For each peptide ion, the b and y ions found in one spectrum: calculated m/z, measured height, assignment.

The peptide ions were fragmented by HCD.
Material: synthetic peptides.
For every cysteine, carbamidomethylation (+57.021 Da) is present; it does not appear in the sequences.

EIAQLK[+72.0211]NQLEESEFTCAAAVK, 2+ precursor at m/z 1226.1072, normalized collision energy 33
  459.293	100 (y5)
  388.255	84 (y4)
  243.134	80 (b2)
  442.230	76 (b4)
  317.218	75 (y3)
  147.113	64 (y1)
  555.314	63 (b5)
  1105.044	45 (y19++)
  246.181	33 (y2)

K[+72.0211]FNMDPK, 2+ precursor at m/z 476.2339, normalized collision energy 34
  244.166	100 (y2)
  147.113	91 (y1)
  348.192	19 (b2)
  462.235	17 (b3)
  604.276	7 (y5)
  359.193	5 (y3)

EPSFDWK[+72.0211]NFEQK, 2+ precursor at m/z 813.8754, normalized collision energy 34
  865.441	100 (y6)
  665.325	96 (y5)
  1051.521	68 (y7)
  1166.548	68 (y8)
  551.282	59 (y4)
  275.171	43 (y2)
  147.113	42 (y1)
  404.214	27 (y3)
  1400.648	27 (y10)
  1313.616	17 (y9)
  227.103	10 (b2)
  461.203	3 (b4)